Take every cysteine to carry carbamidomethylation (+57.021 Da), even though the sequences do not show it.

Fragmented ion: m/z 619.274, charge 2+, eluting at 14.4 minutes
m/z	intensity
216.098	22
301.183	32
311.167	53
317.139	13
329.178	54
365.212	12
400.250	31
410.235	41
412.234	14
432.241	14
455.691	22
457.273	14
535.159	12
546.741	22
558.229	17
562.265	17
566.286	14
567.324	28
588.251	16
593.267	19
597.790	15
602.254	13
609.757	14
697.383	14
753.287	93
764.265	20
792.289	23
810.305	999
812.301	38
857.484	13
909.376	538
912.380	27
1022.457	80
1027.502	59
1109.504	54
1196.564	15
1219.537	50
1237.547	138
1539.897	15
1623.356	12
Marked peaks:
216.098,b(3)
301.183,a(4)
311.167,b(4)-H2O
329.178,b(4)
410.235,b(5)-H2O
546.741,y(10)-NH3++
593.267,y(5)
753.287,y(6)
792.289,y(7)-H2O
810.305,y(7)
909.376,y(8)
1022.457,y(9)
1109.504,y(10)
1237.547,prec
Hits:
* AGSLVGCEGMEK | 0.99
Modifications: only the fixed ones; Molecular formula: C49H84N14O19S2; Explained intensity: 80%; Backbone bonds with an ion: 6 of 11; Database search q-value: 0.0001; Neutral mass: 1236.533 Da

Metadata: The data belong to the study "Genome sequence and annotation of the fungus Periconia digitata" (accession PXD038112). Source species: Periconia digitata. Conditions of this sample: strain: Y3 (CNCM I-4278); material: mycelium. Proteolysis: trypsin. MS instrument: timsTOF Pro.